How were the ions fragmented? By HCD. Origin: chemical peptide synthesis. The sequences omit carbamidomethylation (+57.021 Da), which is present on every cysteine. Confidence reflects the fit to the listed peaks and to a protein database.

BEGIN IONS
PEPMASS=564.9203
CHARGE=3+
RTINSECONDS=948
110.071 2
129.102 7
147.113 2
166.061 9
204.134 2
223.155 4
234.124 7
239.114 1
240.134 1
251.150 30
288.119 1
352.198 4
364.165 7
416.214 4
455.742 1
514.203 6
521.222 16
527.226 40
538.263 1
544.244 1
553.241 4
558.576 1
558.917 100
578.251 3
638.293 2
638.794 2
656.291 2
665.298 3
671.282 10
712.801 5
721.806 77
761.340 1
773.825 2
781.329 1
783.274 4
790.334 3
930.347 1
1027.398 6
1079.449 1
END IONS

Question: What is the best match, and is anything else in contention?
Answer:
  IHTGEKPFGCSDCGK (0.99)

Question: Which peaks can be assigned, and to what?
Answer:
110.07	imm(H)
129.10	y1-H2O
147.11	y1
204.13	y2
223.16	a2
239.11	internal HT
251.15	b2
288.12	internal TGE
352.20	b3
364.17	y3
416.21	internal TGEK
455.74	b8 2+
514.20	y9 2+
527.23	y14 3+
538.26	b5
558.92	precursor-H2O 3+
578.25	y10 2+
656.29	b12-H2O 2+
665.30	b12 2+
671.28	y12 2+
712.80	y13-H2O 2+
721.81	y13 2+
773.83	b14 2+
781.33	y14-H2O 2+
783.27	y7
790.33	y14 2+
930.35	y8
1027.40	y9